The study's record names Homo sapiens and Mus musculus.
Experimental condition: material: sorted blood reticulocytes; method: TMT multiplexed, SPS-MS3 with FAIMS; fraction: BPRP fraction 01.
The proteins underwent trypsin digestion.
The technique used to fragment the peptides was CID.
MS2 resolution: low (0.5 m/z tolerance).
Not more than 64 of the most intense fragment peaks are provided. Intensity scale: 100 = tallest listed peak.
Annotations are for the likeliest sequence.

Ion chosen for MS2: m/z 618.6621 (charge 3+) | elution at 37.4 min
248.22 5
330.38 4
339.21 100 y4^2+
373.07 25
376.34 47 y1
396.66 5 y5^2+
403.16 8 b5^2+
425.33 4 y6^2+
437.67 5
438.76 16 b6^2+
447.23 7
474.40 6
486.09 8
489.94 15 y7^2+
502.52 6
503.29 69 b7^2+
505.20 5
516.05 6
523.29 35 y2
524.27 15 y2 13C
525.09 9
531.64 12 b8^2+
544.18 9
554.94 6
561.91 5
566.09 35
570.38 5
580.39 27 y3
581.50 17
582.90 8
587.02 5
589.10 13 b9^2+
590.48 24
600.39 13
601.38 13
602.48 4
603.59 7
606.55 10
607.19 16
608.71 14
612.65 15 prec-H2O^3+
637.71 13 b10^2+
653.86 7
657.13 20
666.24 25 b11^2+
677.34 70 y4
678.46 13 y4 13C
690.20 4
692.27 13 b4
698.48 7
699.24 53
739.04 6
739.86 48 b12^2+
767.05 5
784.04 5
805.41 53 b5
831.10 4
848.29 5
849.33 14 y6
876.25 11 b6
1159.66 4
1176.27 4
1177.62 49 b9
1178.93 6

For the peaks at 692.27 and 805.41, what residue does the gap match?
The peaks are 113.14 apart, matching leucine or isoleucine (L/I) with residue mass 113.08.

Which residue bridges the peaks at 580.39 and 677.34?
Here the gap is 96.95, a match for proline (P) with its residue mass of 97.05.

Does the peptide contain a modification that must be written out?
Yes. Modification(s): a TMT 6/10/11-plex tag on the N-terminus, oxidation on M2 and a TMT 6/10/11-plex tag on K13.

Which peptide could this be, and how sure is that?
- (tmt)-TM(ox)DVIAEGDPGFK(tmt)	secure, 99%